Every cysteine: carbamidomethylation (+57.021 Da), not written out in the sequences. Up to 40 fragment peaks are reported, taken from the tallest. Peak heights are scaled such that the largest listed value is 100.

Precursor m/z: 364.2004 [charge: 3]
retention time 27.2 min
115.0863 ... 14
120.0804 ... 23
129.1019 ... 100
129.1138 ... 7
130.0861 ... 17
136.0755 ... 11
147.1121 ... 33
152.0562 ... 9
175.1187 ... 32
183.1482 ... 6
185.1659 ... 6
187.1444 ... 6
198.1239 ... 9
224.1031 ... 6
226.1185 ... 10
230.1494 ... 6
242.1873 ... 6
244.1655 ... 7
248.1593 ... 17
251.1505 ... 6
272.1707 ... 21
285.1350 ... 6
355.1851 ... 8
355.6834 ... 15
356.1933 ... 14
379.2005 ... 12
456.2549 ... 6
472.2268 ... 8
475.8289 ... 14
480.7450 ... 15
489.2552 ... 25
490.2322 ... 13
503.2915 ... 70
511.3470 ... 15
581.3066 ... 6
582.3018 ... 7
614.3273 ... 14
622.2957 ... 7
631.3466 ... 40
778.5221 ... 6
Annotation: [(147.1121, "y1+ +K"), (248.1593, "y2+ +T"), (379.2005, "y3+ +M"), (489.2552, "y8++"), (242.1873, "b2+ +LK"), (129.1019, "y1-H2O+"), (130.0861, "y1-NH3+"), (230.1494, "y2-H2O+"), (490.2322, "y4-NH3+"), (480.7450, "y8-NH3++")]
Likeliest peptide: LKVQDQMTK
ID confidence: high, 99%
Modifications: none | Calculated mass: 1089.5852 Da | Backbone bonds with an ion: 5 of 8 | Measured neutral mass: 1089.579 Da

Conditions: The sample under study is from Cricetulus griseus. Sample conditions: strain: CHO-K1 (monoclonal antibody producing); material: cells; medium: SFM-II; treatment: 37 °C (no shift). The protease used was trypsin. The fragmentation method was HCD, and the measurements were made on Orbitrap Eclipse.